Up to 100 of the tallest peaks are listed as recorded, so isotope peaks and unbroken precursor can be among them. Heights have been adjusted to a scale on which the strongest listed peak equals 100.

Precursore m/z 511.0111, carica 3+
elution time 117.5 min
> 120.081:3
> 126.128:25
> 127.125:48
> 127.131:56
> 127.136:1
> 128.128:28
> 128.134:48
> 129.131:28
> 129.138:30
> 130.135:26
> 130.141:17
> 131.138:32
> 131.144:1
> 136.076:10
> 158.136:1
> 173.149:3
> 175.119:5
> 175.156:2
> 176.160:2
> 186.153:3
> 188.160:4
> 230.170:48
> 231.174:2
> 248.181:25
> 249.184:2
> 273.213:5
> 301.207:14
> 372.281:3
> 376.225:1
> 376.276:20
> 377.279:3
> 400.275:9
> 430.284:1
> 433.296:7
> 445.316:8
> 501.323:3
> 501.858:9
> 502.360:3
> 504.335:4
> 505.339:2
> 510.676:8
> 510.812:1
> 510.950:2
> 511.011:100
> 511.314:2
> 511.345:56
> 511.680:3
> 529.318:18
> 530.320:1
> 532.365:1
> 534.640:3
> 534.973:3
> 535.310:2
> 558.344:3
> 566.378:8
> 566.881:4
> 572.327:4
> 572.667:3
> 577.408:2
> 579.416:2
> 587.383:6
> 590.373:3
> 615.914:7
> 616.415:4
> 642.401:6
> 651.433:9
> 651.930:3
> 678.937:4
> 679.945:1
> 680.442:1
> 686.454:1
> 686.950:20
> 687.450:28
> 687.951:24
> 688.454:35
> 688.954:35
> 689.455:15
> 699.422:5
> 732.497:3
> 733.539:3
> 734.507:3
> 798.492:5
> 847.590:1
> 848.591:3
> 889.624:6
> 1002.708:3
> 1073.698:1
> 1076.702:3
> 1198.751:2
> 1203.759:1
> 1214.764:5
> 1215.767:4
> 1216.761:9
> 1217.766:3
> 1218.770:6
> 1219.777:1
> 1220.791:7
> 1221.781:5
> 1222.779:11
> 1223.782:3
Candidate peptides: {"[TMT6plex]-AVEIGVK[TMT6plex]K[TMT6plex]": "99%"}
Modifications: a TMT 6/10/11-plex tag on the N-terminus, a TMT 6/10/11-plex tag on K7 and a TMT 6/10/11-plex tag on K8
Share of listed intensity explained: 65%
Bond coverage: 7 of 7
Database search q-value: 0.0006
Precursor neutral mass: 1530.011 Da
Order not shown by the fragments: none
Fragment matches: {"376.276": "y1", "733.539": "y2", "889.624": "y4", "445.316": "y4++", "1002.708": "y5", "501.858": "y5++", "566.378": "y6++", "615.914": "y7++", "301.207": "b1", "400.275": "b2", "529.318": "b3", "642.401": "b4", "699.422": "b5", "798.492": "b6", "273.213": "a1", "372.281": "a2", "501.323": "a3", "511.011": "precursor+++", "230.170": "tag ion", "126.128": "tag reporter", "127.125": "tag reporter", "127.131": "tag reporter", "127.136": "tag reporter", "128.128": "tag reporter", "128.134": "tag reporter", "129.131": "tag reporter", "129.138": "tag reporter", "130.135": "tag reporter", "130.141": "tag reporter", "131.138": "tag reporter", "131.144": "tag reporter", "231.174": "tag ion isotope", "377.279": "y1 isotope", "502.360": "y5++ isotope", "511.345": "precursor+++ isotope", "511.680": "precursor+++ 2nd isotope", "530.320": "b3 isotope", "566.881": "y6++ isotope", "616.415": "y7++ isotope"}

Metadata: Organism(s): Homo sapiens. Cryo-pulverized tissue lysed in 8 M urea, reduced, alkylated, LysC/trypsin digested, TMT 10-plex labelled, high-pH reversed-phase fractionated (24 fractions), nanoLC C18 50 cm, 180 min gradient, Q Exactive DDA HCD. Recorded for this sample: material: lung tissue; clinical group: never-smoker lung adenocarcinoma without EGFR or ALK alteration; extract: tryptic peptides, high-pH reversed-phase fraction, global proteome; fraction: 18. Peptides were generated by digestion with trypsin. Instrument: Q Exactive, HCD.